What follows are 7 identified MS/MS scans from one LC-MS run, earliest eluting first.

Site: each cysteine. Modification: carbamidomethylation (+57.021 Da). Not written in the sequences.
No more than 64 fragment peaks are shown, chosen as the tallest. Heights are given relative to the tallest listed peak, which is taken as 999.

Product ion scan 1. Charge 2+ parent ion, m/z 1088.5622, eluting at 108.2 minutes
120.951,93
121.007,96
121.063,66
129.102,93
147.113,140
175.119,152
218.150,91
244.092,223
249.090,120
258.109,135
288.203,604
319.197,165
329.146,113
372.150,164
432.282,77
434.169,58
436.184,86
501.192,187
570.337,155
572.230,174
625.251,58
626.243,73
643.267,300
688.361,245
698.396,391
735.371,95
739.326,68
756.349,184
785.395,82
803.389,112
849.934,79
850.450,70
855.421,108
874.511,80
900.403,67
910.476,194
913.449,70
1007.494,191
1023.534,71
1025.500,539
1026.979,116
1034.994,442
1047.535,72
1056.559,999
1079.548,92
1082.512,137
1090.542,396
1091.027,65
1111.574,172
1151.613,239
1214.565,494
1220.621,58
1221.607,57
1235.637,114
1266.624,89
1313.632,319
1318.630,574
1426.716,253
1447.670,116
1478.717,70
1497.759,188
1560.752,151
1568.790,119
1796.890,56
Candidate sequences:
- RNVTVQPDDPISFM[+15.9949]QLTAK (prob. 99%)
Modifications: oxidation on M14
Bond coverage: 10 of 18
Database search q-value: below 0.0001
Species: Homo sapiens
Assigned peaks:
120.951,93 ?
121.007,96 ?
121.063,66 ?
129.102,93 y(1)-H2O
147.113,140 y(1)
175.119,152 ?
218.150,91 y(2)
244.092,223 ?
249.090,120 ?
258.109,135 ?
288.203,604 ?
319.197,165 y(3)
329.146,113 ?
372.150,164 ?
432.282,77 y(4)
434.169,58 ?
436.184,86 ?
501.192,187 ?
570.337,155 b(5)
572.230,174 ?
625.251,58 ?
626.243,73 ?
643.267,300 ?
688.361,245 ?
698.396,391 b(6)
735.371,95 b(13)(2+)
739.326,68 ?
756.349,184 ?
785.395,82 ?
803.389,112 ?
849.934,79 ?
850.450,70 ?
855.421,108 ?
874.511,80 ?
900.403,67 ?
910.476,194 b(8)
913.449,70 ?
1007.494,191 b(9)-H2O
1023.534,71 ?
1025.500,539 b(9)
1026.979,116 ?
1034.994,442 ?
1047.535,72 ?
1056.559,999 precursor-CH4SO(2+)
1079.548,92 precursor-H2O(2+)
1082.512,137 ?
1090.542,396 ?
1091.027,65 ?
1111.574,172 ?
1151.613,239 y(10)
1214.565,494 ?
1220.621,58 ?
1221.607,57 ?
1235.637,114 b(11)
1266.624,89 ?
1313.632,319 ?
1318.630,574 ?
1426.716,253 ?
1447.670,116 ?
1478.717,70 y(13)
1497.759,188 ?
1560.752,151 ?
1568.790,119 ?
1796.890,56 ?

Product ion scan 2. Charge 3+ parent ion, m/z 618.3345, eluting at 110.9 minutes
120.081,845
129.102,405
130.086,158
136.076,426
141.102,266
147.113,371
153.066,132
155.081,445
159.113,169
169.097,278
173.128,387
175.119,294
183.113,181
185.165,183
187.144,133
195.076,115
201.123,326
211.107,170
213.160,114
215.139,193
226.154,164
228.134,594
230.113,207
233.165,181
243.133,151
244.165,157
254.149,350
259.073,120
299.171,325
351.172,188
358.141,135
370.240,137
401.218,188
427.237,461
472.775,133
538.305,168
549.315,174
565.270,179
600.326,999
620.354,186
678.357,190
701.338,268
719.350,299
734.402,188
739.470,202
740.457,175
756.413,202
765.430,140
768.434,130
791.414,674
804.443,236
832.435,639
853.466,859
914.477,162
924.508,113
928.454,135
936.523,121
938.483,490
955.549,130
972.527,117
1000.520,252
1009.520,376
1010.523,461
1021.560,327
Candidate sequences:
- RTM[+15.9949]AGVSLPAPGVPAWAR (prob. 90%)
Modifications: oxidation on M3
Bond coverage: 7 of 17
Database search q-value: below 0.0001
Species: Homo sapiens
Assigned peaks:
120.081,845 ?
129.102,405 ?
130.086,158 ?
136.076,426 ?
141.102,266 ?
147.113,371 ?
153.066,132 ?
155.081,445 ?
159.113,169 ?
169.097,278 ?
173.128,387 ?
175.119,294 y(1)
183.113,181 ?
185.165,183 ?
187.144,133 ?
195.076,115 ?
201.123,326 ?
211.107,170 ?
213.160,114 ?
215.139,193 ?
226.154,164 ?
228.134,594 int. AGV
230.113,207 ?
233.165,181 ?
243.133,151 ?
244.165,157 ?
254.149,350 int. PGV
259.073,120 ?
299.171,325 ?
351.172,188 b(7)-H2O(2+)
358.141,135 ?
370.240,137 ?
401.218,188 ?
427.237,461 y(8)(2+)
472.775,133 ?
538.305,168 ?
549.315,174 ?
565.270,179 ?
600.326,999 y(5)
620.354,186 ?
678.357,190 ?
701.338,268 b(7)-H2O
719.350,299 b(7)
734.402,188 ?
739.470,202 ?
740.457,175 ?
756.413,202 y(7)
765.430,140 ?
768.434,130 b(8)-CH4SO
791.414,674 ?
804.443,236 a(8)
832.435,639 b(8)
853.466,859 y(8)
914.477,162 ?
924.508,113 y(9)
928.454,135 ?
936.523,121 b(10)-CH4SO
938.483,490 ?
955.549,130 ?
972.527,117 a(10)
1000.520,252 b(10)
1009.520,376 ?
1010.523,461 ?
1021.560,327 y(10)

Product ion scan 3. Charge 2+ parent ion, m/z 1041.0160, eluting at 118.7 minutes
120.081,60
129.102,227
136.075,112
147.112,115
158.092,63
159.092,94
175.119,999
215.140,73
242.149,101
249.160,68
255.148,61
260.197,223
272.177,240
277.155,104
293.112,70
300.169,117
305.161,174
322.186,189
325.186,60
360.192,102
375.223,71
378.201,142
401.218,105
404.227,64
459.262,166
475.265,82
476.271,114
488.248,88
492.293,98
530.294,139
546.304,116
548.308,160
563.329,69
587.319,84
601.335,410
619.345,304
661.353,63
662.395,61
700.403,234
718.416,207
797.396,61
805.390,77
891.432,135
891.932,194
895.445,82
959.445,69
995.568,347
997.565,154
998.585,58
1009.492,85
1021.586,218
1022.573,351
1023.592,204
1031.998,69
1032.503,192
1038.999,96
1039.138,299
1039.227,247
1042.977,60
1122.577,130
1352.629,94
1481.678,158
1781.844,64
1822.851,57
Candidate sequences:
- WITAKEDDLNSFNATDLK (prob. 99%)
Modifications: none
Bond coverage: 13 of 17
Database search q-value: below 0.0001
Species: Homo sapiens
Assigned peaks:
120.081,60 immonium F
129.102,227 y(1)-H2O
136.075,112 ?
147.112,115 y(1)
158.092,63 ?
159.092,94 immonium W
175.119,999 ?
215.140,73 ?
242.149,101 ?
249.160,68 ?
255.148,61 ?
260.197,223 y(2)
272.177,240 a(2)
277.155,104 ?
293.112,70 ?
300.169,117 b(2)
305.161,174 ?
322.186,189 ?
325.186,60 ?
360.192,102 ?
375.223,71 y(3)
378.201,142 ?
401.218,105 b(3)
404.227,64 ?
459.262,166 ?
475.265,82 ?
476.271,114 y(4)
488.248,88 ?
492.293,98 ?
530.294,139 ?
546.304,116 ?
548.308,160 ?
563.329,69 ?
587.319,84 ?
601.335,410 ?
619.345,304 ?
661.353,63 y(6)
662.395,61 ?
700.403,234 ?
718.416,207 ?
797.396,61 ?
805.390,77 y(14)(2+)
891.432,135 y(16)(2+)
891.932,194 y(16)(2+) 13C
895.445,82 y(8)
959.445,69 b(8)
995.568,347 ?
997.565,154 ?
998.585,58 ?
1009.492,85 y(9)
1021.586,218 ?
1022.573,351 ?
1023.592,204 ?
1031.998,69 precursor-H2O(2+)
1032.503,192 precursor-NH3(2+)
1038.999,96 ?
1039.138,299 ?
1039.227,247 ?
1042.977,60 ?
1122.577,130 y(10)
1352.629,94 y(12)
1481.678,158 y(13)
1781.844,64 y(16)
1822.851,57 ?

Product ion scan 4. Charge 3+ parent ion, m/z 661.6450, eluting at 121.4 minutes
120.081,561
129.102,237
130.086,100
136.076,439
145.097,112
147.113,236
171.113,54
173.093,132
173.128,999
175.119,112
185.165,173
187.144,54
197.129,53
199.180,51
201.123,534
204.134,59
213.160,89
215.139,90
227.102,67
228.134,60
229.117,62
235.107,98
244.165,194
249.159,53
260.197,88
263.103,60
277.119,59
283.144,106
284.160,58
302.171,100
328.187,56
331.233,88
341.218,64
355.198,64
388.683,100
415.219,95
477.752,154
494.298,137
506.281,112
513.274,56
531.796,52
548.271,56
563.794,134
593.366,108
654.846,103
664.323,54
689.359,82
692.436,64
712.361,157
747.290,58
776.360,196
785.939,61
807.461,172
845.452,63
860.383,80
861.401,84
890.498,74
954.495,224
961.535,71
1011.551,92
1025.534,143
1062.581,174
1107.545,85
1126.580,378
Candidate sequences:
- VEM[+15.9949]ENQIYAIPEDIM[+15.9949]R (prob. 90%)
Modifications: oxidation on M3 and oxidation on M15
Bond coverage: 5 of 15
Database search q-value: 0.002
Species: Homo sapiens
Assigned peaks:
120.081,561 ?
129.102,237 ?
130.086,100 ?
136.076,439 immonium Y
145.097,112 ?
147.113,236 ?
171.113,54 ?
173.093,132 ?
173.128,999 ?
175.119,112 y(1)
185.165,173 ?
187.144,54 ?
197.129,53 ?
199.180,51 ?
201.123,534 a(2)
204.134,59 ?
213.160,89 ?
215.139,90 ?
227.102,67 ?
228.134,60 ?
229.117,62 b(2)
235.107,98 ?
244.165,194 ?
249.159,53 ?
260.197,88 ?
263.103,60 ?
277.119,59 ?
283.144,106 ?
284.160,58 ?
302.171,100 ?
328.187,56 ?
331.233,88 ?
341.218,64 ?
355.198,64 ?
388.683,100 y(6)(2+)
415.219,95 ?
477.752,154 ?
494.298,137 ?
506.281,112 ?
513.274,56 ?
531.796,52 ?
548.271,56 ?
563.794,134 ?
593.366,108 ?
654.846,103 ?
664.323,54 ?
689.359,82 ?
692.436,64 ?
712.361,157 y(6)-CH4SO
747.290,58 b(6)
776.360,196 y(6)
785.939,61 ?
807.461,172 ?
845.452,63 ?
860.383,80 b(7)
861.401,84 ?
890.498,74 ?
954.495,224 ?
961.535,71 ?
1011.551,92 ?
1025.534,143 ?
1062.581,174 ?
1107.545,85 ?
1126.580,378 ?

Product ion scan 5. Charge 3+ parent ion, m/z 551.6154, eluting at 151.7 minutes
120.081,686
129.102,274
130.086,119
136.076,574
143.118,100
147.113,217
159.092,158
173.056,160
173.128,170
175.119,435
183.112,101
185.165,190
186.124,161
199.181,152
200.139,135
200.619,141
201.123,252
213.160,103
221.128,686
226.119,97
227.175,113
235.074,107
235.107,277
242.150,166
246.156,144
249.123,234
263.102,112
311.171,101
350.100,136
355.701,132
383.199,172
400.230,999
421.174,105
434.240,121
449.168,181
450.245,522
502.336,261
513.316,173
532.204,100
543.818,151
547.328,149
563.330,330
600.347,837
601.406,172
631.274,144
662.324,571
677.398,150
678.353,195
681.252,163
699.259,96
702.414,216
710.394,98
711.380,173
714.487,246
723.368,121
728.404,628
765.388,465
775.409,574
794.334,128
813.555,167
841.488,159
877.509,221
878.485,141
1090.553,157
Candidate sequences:
- M[+15.9949]SDVYSILQSIPQR (prob. 99%)
Modifications: oxidation on M1
Bond coverage: 10 of 13
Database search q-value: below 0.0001
Species: Homo sapiens
Assigned peaks:
120.081,686 ?
129.102,274 ?
130.086,119 ?
136.076,574 immonium Y
143.118,100 ?
147.113,217 ?
159.092,158 ?
173.056,160 ?
173.128,170 ?
175.119,435 y(1)
183.112,101 ?
185.165,190 ?
186.124,161 ?
199.181,152 ?
200.139,135 ?
200.619,141 y(3)(2+)
201.123,252 ?
213.160,103 ?
221.128,686 ?
226.119,97 ?
227.175,113 ?
235.074,107 b(2)
235.107,277 ?
242.150,166 ?
246.156,144 ?
249.123,234 ?
263.102,112 ?
311.171,101 ?
350.100,136 b(3)
355.701,132 y(6)-H2O(2+)
383.199,172 y(3)-NH3
400.230,999 y(3)
421.174,105 a(4)
434.240,121 ?
449.168,181 b(4)
450.245,522 ?
502.336,261 ?
513.316,173 y(4)
532.204,100 ?
543.818,151 ?
547.328,149 ?
563.330,330 ?
600.347,837 y(5)
601.406,172 ?
631.274,144 ?
662.324,571 ?
677.398,150 ?
678.353,195 ?
681.252,163 b(6)-H2O
699.259,96 b(6)
702.414,216 ?
710.394,98 y(6)-H2O
711.380,173 y(6)-NH3
714.487,246 ?
723.368,121 ?
728.404,628 y(6)
765.388,465 ?
775.409,574 ?
794.334,128 b(7)-H2O
813.555,167 ?
841.488,159 y(7)
877.509,221 ?
878.485,141 ?
1090.553,157 ?

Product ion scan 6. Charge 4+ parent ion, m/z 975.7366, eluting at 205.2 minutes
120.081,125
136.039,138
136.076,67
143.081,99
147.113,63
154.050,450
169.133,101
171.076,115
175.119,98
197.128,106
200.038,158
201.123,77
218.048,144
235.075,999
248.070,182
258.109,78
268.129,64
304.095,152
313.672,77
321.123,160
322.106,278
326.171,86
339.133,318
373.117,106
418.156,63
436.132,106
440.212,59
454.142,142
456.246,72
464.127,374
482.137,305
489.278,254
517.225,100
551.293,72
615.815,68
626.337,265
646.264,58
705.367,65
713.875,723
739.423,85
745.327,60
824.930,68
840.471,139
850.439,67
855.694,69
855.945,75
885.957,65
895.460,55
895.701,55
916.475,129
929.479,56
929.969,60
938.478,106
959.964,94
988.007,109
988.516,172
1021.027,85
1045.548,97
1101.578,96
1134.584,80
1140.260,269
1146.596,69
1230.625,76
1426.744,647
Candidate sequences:
- SM[+15.9949]SCPSTGLTEDILTHIGNVASSVPVENFTIHGGLSR (prob. 90%)
Modifications: oxidation on M2
Bond coverage: 15 of 36
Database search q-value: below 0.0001
Species: Homo sapiens
Assigned peaks:
120.081,125 immonium F
136.039,138 ?
136.076,67 ?
143.081,99 ?
147.113,63 ?
154.050,450 ?
169.133,101 int. VP-CO
171.076,115 b(2)-CH4SO
175.119,98 y(1)
197.128,106 int. VP
200.038,158 ?
201.123,77 int. LS
218.048,144 ?
235.075,999 b(2)
248.070,182 int. SC
258.109,78 b(3)-CH4SO
268.129,64 ?
304.095,152 b(3)-H2O
313.672,77 y(6)(2+)
321.123,160 ?
322.106,278 b(3)
326.171,86 int. PVE
339.133,318 ?
373.117,106 ?
418.156,63 ?
436.132,106 ?
440.212,59 int. PVEN
454.142,142 a(4)
456.246,72 int. PSTGL
464.127,374 b(4)-H2O
482.137,305 b(4)
489.278,254 y(5)
517.225,100 ?
551.293,72 y(10)(2+)
615.815,68 y(11)(2+)
626.337,265 y(6)
646.264,58 ?
705.367,65 y(13)-NH3(2+)
713.875,723 y(13)(2+)
739.423,85 y(7)
745.327,60 ?
824.930,68 ?
840.471,139 y(8)
850.439,67 y(16)(2+)
855.694,69 ?
855.945,75 ?
885.957,65 y(17)(2+)
895.460,55 ?
895.701,55 ?
916.475,129 ?
929.479,56 ?
929.969,60 ?
938.478,106 ?
959.964,94 ?
988.007,109 ?
988.516,172 y(28)(3+)
1021.027,85 y(20)(2+)
1045.548,97 ?
1101.578,96 y(10)
1134.584,80 ?
1140.260,269 y(33)(3+)
1146.596,69 ?
1230.625,76 y(11)
1426.744,647 y(13)

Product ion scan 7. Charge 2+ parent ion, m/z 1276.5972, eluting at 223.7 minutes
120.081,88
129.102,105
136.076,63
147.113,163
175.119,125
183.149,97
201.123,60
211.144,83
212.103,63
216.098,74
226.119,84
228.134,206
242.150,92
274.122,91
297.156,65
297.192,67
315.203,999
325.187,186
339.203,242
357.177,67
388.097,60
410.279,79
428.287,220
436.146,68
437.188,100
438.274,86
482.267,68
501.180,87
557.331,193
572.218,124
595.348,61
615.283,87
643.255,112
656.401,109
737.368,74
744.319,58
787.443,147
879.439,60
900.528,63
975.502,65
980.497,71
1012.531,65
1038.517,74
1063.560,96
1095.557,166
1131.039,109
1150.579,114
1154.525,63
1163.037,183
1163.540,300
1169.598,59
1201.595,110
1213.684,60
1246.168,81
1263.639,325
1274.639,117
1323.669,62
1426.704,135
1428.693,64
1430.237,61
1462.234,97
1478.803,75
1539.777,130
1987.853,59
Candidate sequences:
- INPLQM[+15.9949]EEEEFM[+15.9949]EIMVEIPAK (prob. 90%)
Modifications: oxidation on M6 and oxidation on M12
Bond coverage: 11 of 20
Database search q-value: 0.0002
Assigned peaks:
120.081,88 immonium F
129.102,105 y(1)-H2O
136.076,63 ?
147.113,163 y(1)
175.119,125 ?
183.149,97 ?
201.123,60 y(2)-NH3
211.144,83 ?
212.103,63 ?
216.098,74 ?
226.119,84 ?
228.134,206 b(2)
242.150,92 ?
274.122,91 ?
297.156,65 ?
297.192,67 a(3)
315.203,999 y(3)
325.187,186 b(3)
339.203,242 int. PLQ
357.177,67 ?
388.097,60 ?
410.279,79 y(4)-H2O
428.287,220 y(4)
436.146,68 ?
437.188,100 ?
438.274,86 b(4)
482.267,68 ?
501.180,87 ?
557.331,193 y(5)
572.218,124 ?
595.348,61 ?
615.283,87 int. PLQM[+15.9949]E
643.255,112 ?
656.401,109 y(6)
737.368,74 ?
744.319,58 int. PLQM[+15.9949]EE
787.443,147 y(7)
879.439,60 ?
900.528,63 y(8)
975.502,65 ?
980.497,71 ?
1012.531,65 y(9)-NH3
1038.517,74 ?
1063.560,96 ?
1095.557,166 ?
1131.039,109 y(19)-CH4SO(2+)
1150.579,114 ?
1154.525,63 y(19)-NH3(2+)
1163.037,183 y(19)(2+)
1163.540,300 y(19)(2+) 13C
1169.598,59 ?
1201.595,110 ?
1213.684,60 ?
1246.168,81 ?
1263.639,325 ?
1274.639,117 ?
1323.669,62 y(11)
1426.704,135 ?
1428.693,64 ?
1430.237,61 ?
1462.234,97 ?
1478.803,75 ?
1539.777,130 ?
1987.853,59 ?

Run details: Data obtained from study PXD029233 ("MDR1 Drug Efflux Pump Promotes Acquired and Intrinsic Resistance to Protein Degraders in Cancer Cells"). The origin of the sample is Homo sapiens. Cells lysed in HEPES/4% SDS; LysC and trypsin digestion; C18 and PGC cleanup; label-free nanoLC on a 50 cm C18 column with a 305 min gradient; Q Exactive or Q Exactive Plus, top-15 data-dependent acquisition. The sample: strain: SUM159; material: cancer cells; resistance: MZ1-resistant; extract: total proteome. The protein sample was treated with trypsin for digestion. Acquired with HCD fragmentation.